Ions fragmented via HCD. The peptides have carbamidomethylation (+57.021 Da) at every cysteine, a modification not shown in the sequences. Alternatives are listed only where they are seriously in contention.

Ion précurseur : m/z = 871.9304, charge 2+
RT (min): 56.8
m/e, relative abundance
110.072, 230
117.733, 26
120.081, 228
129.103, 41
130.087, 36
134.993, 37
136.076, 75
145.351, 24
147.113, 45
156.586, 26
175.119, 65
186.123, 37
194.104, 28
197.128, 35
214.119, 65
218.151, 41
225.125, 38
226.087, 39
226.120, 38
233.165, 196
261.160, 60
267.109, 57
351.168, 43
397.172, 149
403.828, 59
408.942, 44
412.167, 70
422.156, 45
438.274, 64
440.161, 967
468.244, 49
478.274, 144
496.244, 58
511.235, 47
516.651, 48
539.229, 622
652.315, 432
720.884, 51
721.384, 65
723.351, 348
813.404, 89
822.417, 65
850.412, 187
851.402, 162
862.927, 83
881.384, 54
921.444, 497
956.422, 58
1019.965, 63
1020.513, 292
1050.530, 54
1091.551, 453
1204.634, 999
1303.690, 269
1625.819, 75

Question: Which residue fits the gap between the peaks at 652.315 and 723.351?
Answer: A gap of 71.036 fits alanine (A), residue mass 71.037.

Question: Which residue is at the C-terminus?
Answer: Arginine, i.e. R.

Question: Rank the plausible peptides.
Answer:
1. [+42.0106]-MEHVLAVANEEGFVR (0.99)

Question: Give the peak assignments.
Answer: 110.072 = imm. H, 120.081 = imm. F, 175.119 = y1+, 267.109 = internal EH, 412.167 = a3+, 440.161 = b3+, 478.274 = y4+, 511.235 = a4+, 539.229 = b4+, 652.315 = b5+, 720.884 = y13++, 721.384 = y13++ M+1, 723.351 = b6+, 822.417 = b7+, 850.412 = y7+, 862.927 = p-H2O++, 921.444 = y8+, 1020.513 = y9+, 1091.551 = y10+, 1204.634 = y11+

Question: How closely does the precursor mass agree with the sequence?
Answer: Calculated m/z 871.9302 implies an error of +0.3 ppm.

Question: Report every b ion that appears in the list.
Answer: b3, b4, b5, b6 and b7.

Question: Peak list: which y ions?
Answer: y1, y4, y7, y8, y9, y10, y11 and y13.